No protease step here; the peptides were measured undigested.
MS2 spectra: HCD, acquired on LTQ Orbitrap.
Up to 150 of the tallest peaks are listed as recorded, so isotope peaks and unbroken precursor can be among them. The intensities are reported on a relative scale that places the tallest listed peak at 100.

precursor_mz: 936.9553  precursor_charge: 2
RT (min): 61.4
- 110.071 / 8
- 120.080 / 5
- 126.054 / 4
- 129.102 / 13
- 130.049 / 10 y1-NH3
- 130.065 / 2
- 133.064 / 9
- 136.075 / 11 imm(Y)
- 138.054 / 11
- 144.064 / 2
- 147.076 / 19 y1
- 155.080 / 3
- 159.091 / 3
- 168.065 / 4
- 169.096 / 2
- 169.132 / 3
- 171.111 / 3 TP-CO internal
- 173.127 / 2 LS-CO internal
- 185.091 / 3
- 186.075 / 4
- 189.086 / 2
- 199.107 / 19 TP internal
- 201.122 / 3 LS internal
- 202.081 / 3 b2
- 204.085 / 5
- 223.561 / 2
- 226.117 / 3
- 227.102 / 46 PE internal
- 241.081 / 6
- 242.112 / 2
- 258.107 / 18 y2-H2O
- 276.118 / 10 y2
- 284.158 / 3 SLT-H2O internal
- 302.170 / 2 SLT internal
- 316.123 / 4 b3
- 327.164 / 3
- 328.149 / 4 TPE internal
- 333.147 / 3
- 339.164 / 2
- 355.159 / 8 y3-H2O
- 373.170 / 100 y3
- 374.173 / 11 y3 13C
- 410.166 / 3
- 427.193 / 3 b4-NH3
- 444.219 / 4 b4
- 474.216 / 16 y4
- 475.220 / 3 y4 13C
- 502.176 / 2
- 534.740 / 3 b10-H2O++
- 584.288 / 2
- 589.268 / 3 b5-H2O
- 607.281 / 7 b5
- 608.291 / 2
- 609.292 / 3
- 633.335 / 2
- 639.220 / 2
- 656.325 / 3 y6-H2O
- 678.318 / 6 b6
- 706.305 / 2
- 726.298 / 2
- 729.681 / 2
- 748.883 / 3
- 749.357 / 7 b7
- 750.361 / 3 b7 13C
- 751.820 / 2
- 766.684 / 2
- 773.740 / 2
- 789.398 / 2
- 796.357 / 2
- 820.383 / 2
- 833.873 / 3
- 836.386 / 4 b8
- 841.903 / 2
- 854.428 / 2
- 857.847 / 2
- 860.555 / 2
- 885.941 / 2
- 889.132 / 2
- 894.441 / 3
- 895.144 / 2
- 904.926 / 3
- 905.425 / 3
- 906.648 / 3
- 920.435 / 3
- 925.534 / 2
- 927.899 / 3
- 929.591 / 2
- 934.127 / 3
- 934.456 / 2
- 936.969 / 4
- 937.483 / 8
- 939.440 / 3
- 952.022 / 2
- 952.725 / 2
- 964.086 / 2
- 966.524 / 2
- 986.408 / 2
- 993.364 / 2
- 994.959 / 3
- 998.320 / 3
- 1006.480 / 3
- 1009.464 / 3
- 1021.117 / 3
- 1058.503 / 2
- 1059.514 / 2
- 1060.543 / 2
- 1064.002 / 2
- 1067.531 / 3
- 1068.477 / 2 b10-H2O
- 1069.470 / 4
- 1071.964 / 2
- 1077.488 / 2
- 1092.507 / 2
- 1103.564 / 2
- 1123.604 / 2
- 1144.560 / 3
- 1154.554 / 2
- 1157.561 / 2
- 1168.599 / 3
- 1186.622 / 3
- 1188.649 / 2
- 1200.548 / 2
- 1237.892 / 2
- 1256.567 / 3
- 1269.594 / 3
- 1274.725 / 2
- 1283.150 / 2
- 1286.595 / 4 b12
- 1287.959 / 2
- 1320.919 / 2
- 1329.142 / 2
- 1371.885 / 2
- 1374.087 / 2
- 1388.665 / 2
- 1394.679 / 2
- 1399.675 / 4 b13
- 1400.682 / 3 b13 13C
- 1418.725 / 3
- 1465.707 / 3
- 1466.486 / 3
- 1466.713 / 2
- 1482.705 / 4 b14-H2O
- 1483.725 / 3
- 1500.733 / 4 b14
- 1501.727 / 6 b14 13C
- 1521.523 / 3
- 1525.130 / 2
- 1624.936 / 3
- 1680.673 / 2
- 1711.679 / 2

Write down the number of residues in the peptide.
17 residues in total.

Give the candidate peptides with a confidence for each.
1. SNNKYAASSYLSLTPEQ [0.99]

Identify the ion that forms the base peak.
The m/z 373.170 peak is y3, meaning the last 3 residues (PEQ), charge 1+.

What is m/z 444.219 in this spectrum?
The identity of the m/z 444.219 peak is b4: the first 4 residues (SNNK), charge 1+.

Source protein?
Immunoglobulin lambda-1 light chain (P0DOX8), residues 172 to 188 (other genes whose proteins hold it: 7).

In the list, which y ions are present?
y1, y2, y3 and y4.